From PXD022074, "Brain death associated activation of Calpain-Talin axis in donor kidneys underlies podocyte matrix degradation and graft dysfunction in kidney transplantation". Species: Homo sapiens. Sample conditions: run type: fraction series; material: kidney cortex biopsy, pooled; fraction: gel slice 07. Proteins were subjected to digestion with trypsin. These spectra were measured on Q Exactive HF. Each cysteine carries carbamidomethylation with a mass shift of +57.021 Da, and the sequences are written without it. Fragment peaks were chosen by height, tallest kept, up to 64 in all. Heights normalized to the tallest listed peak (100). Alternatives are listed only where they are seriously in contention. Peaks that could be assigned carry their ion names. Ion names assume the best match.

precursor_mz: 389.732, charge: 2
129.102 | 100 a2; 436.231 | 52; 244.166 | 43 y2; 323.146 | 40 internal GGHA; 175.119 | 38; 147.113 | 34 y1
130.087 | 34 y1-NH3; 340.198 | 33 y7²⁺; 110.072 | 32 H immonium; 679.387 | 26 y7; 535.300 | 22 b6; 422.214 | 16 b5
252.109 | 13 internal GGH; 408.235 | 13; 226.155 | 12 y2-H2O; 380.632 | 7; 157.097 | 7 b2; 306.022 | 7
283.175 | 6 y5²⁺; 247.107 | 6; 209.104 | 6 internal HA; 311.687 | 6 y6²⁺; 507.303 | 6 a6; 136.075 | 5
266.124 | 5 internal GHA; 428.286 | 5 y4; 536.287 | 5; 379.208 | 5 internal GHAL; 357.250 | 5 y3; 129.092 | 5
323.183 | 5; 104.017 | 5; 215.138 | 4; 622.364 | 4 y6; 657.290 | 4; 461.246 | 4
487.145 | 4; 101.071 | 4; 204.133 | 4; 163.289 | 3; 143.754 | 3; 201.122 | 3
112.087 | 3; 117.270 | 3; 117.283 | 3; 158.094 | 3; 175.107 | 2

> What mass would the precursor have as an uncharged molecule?
Taking the proton mass 1.00728 off the m/z and then multiplying by 2 gives 777.449 Da.

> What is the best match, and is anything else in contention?
VGGHALPK
Posterior probability: 99%
Could also be: none

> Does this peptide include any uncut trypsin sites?
Missed sites: 0.